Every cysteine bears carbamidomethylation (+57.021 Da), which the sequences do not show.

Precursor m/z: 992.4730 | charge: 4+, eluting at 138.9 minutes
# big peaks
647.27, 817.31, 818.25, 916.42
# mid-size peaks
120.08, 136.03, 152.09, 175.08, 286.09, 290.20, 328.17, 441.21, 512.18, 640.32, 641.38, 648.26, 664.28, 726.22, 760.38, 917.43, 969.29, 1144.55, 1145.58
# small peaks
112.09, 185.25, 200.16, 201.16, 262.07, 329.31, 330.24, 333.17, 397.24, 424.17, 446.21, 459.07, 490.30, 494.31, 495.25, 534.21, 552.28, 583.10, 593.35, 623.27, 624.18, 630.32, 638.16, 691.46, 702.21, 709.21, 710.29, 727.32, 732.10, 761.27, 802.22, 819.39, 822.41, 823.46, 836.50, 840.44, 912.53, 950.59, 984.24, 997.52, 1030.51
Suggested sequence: AQQLAQSIEEQDDDTNLIAFAM(ox)NLFDIVGINQDDR
Match confidence: high
Calculated monoisotopic mass: 3965.8589 Da
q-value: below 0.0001
Residues whose order the peaks leave open: A1-Q2, S7-I8, E9-L17, I18-F25, D26-I27, N31-D33
Peak assignments: {"817.31": "y7", "647.27": "y5", "818.25": "y7 M+1", "916.42": "y8", "290.20": "y2", "441.21": "b4", "328.17": "b3", "120.08": "F immonium", "648.26": "y5 M+1", "512.18": "b5", "175.08": "y1", "640.32": "b6", "760.38": "y6", "1144.55": "y10", "424.17": "b4-17", "623.27": "b6-17", "840.44": "b8", "950.59": "b17(2+)", "822.41": "b8-18", "200.16": "b2"}

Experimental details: The sample was sourced from Salmonella phage SPN3US. Enzyme: trypsin. Data were collected on Orbitrap Fusion Lumos. MS2 resolution: low (0.5 m/z tolerance).